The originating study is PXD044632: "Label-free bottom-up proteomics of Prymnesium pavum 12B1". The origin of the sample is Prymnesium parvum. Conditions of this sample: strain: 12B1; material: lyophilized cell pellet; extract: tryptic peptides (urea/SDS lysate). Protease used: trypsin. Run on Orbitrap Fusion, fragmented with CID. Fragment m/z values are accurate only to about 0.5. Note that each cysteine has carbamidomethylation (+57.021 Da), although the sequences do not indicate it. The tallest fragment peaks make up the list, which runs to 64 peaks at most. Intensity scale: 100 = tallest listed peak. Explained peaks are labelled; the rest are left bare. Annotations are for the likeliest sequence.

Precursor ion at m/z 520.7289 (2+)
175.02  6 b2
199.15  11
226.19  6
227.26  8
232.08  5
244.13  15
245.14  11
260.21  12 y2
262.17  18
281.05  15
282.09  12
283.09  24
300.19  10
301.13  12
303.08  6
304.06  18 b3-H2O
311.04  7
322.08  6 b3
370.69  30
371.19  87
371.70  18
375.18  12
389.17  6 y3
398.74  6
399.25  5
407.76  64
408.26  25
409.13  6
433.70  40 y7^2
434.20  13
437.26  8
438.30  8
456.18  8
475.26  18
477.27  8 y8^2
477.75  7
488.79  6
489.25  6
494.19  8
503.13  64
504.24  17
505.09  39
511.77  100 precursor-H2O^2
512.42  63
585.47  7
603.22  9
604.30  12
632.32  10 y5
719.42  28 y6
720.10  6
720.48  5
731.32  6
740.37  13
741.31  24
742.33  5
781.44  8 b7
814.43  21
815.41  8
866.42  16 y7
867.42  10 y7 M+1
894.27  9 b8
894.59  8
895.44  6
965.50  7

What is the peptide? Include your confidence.
SSM(+15.99)SDQELK [firm]

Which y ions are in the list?
y2, y3, y5, y6, y7 and y8.

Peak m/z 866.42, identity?
The annotation at m/z 866.42 is y7, which stands for the last 7 residues (MSDQELK), charge 1+.